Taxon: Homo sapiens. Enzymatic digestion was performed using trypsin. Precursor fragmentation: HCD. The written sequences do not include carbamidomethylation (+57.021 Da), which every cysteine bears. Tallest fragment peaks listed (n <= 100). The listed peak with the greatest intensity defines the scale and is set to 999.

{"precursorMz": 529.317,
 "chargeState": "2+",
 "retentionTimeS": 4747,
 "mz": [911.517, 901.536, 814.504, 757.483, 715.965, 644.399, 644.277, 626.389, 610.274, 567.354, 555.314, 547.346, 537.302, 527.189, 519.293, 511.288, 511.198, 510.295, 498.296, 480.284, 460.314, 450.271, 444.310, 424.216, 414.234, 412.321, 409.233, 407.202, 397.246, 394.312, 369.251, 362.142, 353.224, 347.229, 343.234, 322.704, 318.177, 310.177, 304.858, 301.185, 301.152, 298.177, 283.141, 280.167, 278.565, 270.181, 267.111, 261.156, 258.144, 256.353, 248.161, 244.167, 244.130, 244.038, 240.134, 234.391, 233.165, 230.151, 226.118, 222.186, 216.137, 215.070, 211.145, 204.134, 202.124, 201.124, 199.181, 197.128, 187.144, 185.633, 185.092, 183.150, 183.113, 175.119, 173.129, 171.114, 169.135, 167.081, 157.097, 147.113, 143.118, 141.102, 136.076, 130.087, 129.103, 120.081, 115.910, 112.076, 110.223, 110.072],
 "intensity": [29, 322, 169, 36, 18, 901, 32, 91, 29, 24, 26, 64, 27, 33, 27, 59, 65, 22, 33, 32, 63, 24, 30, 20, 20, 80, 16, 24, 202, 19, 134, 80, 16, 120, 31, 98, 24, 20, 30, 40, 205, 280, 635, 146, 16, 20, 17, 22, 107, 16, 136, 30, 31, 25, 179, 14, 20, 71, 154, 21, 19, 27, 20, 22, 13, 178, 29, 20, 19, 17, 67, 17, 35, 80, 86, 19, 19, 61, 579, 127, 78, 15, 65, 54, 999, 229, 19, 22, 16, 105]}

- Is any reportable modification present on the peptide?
  Yes. Modification list: carbamylation on the N-terminus.

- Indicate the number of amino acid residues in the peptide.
  The peptide has 10 residues.

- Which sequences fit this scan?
  [Carbamyl]-LSGLPSLVTK
Estimated probability: 0.99

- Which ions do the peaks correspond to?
  a1+: 129.10
y6+: 644.40
b3-H2O+: 283.14
b1+: 157.10
y9+: 901.54
LPS internal: 298.18
b3+: 301.15
PSLV internal: 397.25
SGL-H2O internal: 240.13
SL internal: 201.12
y8+: 814.50
b2-H2O+: 226.12
LPS-H2O internal: 280.17
y2+: 248.16
y1+: 147.11
y3+: 347.23
SGL internal: 258.14
y6++: 322.70
y6-H2O+: 626.39
SL-CO internal: 173.13
GL-CO internal: 143.12
y2-H2O+: 230.15
PS internal: 185.09
y5+: 547.35
y4+: 460.31
PS-H2O internal: 167.08
b5+: 511.29
y1-NH3+: 130.09
y7+: 757.48
SL-H2O internal: 183.11
PSLVT internal: 498.30
b2+: 244.13
b9+: 911.52
b4+: 414.23
LP internal: 211.15
GL internal: 171.11
a2+: 216.14
LP-CO internal: 183.15

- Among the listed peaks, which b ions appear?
  b1, b2, b3, b4, b5 and b9.

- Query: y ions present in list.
  y1, y2, y3, y4, y5, y6, y7, y8 and y9.

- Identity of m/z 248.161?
  The ion at m/z 248.161 is y2+, corresponding to the last 2 residues (TK), charge 1+.

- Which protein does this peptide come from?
  Peroxisomal acyl-coenzyme A oxidase 2 (ACOX2, Q99424), residues 420 to 429.